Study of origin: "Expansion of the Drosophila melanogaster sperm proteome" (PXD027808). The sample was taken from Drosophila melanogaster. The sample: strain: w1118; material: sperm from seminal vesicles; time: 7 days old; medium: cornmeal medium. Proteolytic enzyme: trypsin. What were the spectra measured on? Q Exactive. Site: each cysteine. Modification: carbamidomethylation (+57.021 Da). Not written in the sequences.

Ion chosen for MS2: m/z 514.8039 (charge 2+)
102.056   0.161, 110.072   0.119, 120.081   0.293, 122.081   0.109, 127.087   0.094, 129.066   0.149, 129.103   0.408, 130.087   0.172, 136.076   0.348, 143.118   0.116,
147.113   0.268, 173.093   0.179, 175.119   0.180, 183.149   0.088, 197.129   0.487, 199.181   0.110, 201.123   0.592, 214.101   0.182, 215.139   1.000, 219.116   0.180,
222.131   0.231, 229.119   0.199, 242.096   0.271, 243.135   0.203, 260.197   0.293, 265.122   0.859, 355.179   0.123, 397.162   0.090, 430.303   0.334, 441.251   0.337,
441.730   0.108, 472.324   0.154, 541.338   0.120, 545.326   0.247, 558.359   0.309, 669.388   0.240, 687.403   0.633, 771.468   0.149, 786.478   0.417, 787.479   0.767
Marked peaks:
m/z 147.113: y1 +K
m/z 260.197: y2 +L
m/z 430.303: y4 +GI
m/z 558.359: y5 +Q
m/z 687.403: y6 +E
m/z 786.478: y7 +V
m/z 243.135: b2 +EI
m/z 129.103: y1-18
m/z 130.087: y1-17
m/z 541.338: y5-17
m/z 669.388: y6-18
m/z 102.056: a1
m/z 215.139: a2
Plausible peptides:
* EIVEQGILK (99%)
Elemental formula: C46H81N11O15 | Precursor error: +1.8 ppm | Bonds covered: 6 of 8 | Residues whose order the peaks leave open: E1-I2, G6-I7